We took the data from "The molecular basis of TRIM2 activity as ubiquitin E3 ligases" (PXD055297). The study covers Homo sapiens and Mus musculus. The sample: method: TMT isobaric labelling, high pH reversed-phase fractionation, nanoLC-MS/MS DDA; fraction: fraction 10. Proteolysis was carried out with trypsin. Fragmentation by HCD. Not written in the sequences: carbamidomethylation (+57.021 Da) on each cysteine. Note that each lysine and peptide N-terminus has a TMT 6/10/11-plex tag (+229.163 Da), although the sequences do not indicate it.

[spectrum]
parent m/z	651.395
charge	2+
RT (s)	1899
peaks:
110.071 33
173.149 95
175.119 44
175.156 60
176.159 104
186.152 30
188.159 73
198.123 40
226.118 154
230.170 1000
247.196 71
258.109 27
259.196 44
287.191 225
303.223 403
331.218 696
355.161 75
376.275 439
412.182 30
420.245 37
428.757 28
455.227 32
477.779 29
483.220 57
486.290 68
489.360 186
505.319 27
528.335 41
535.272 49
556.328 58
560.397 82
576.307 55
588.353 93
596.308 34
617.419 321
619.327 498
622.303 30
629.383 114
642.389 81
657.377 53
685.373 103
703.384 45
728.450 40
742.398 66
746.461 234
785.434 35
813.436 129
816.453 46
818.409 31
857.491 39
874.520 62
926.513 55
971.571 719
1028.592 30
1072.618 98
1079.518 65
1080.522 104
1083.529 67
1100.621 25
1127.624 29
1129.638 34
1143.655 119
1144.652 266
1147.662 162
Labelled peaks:
198.123 PQ-CO internal
226.118 PQ internal
230.170 cleaved tag
258.109 QE internal
303.223 a1
331.218 b1
355.161 PQE internal
376.275 y1
412.182 PQEG internal
428.757 y6-H2O++
477.779 y7-NH3++
483.220 PQEGA internal
486.290 y7++
489.360 y2
528.335 a3
556.328 b3
560.397 y3
617.419 y4
642.389 precursor-H2O++
657.377 a4
685.373 b4
728.450 y5-H2O
742.398 b5
746.461 y5
785.434 a6
813.436 b6
857.491 y6-NH3
874.520 y6
926.513 b7
971.571 y7
Suggested sequence: TPQEGALK [very high, 99%]
Modifications: only the fixed ones
Chemical formula: C52[13C]8H102N12[15N]2O17
Calculated monoisotopic mass: 1300.7756 Da
Matched intensity: 65%
Bond coverage: 7 of 7
Protein match: Myb/SANT-like DNA-binding domain-containing protein 3 (Msantd3, Q9CR78)
Residues: 187-194
Organism: Mus musculus